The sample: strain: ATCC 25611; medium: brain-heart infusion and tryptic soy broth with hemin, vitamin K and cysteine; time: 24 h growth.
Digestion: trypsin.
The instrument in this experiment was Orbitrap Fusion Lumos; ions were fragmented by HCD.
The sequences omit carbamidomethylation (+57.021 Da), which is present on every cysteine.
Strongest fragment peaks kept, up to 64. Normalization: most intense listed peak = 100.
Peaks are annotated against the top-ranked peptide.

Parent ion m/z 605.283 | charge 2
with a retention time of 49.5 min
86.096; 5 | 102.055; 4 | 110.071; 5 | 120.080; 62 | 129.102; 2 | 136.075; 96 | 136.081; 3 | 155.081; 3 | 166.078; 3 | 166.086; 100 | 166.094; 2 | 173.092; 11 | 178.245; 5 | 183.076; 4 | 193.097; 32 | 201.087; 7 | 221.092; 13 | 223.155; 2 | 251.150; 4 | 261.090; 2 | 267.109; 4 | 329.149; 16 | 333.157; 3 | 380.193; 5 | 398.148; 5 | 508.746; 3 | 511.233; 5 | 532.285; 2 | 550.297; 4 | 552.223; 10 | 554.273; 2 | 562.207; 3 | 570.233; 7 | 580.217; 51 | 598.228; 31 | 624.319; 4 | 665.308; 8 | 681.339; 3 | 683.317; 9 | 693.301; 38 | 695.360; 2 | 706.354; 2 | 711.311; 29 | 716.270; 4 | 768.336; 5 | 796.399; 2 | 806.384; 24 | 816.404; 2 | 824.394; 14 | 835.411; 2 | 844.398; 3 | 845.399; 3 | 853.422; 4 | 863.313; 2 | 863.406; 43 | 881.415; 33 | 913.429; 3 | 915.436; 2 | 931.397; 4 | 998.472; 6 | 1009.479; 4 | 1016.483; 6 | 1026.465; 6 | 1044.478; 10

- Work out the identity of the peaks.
  86.096 (imm(L/I)), 102.055 (a1), 110.071 (imm(H)), 120.080 (imm(F)), 136.075 (imm(Y)), 166.086 (y1), 173.092 (a2), 183.076 (b2-H2O), 193.097 (int GY-CO), 201.087 (b2), 221.092 (int GY), 223.155 (int HI-CO), 251.150 (int HI), 261.090 (int ME), 267.109 (int EH), 329.149 (y2), 380.193 (int EHI), 398.148 (int MEH), 511.233 (int MEHI), 570.233 (a5), 580.217 (b5-H2O), 598.228 (b5), 683.317 (a6), 693.301 (b6-H2O), 711.311 (b6), 796.399 (a7), 806.384 (b7-H2O), 824.394 (b7), 853.422 (a8), 863.406 (b8-H2O), 881.415 (b8), 1009.479 (y8), 1016.483 (a9), 1026.465 (b9-H2O), 1044.478 (b9)

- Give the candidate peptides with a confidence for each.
  * EAMEHILGYF [99%]

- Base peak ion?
  The peak at m/z 166.086 is y1: the last residue (F), charge 1+.

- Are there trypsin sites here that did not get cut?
  No missed sites.

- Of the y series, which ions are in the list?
  y1, y2 and y8.